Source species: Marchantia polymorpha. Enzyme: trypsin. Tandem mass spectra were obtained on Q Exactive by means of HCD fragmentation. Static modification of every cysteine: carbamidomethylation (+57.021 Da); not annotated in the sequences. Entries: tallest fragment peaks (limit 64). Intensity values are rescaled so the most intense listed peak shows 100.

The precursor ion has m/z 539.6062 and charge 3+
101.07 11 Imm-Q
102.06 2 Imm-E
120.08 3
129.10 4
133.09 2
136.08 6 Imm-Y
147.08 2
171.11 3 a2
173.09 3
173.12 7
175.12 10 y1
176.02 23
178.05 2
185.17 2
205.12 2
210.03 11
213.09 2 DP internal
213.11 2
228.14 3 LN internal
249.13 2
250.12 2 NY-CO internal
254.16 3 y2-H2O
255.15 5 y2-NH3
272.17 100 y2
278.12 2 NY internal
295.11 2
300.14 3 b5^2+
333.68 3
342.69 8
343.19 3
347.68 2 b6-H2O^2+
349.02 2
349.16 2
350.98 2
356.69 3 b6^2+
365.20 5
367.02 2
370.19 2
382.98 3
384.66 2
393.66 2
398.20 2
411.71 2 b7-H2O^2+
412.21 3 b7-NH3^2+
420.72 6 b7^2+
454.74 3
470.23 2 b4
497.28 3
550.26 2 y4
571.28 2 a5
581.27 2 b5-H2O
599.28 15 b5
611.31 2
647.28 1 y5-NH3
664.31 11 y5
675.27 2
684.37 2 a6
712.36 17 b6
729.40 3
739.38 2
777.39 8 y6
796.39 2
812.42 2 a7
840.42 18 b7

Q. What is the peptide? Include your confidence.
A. TPRDELQLNYDPR [almost certain]

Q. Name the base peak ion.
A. You are looking at y2 at m/z 272.17, which corresponds to the last 2 residues (PR), charge 1+.

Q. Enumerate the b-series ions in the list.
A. b4, b5, b6 and b7.

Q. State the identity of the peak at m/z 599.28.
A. The ion b5 accounts for m/z 599.28: the first 5 residues (TPRDE), charge 1+.

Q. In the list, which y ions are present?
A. y1, y2, y4, y5 and y6.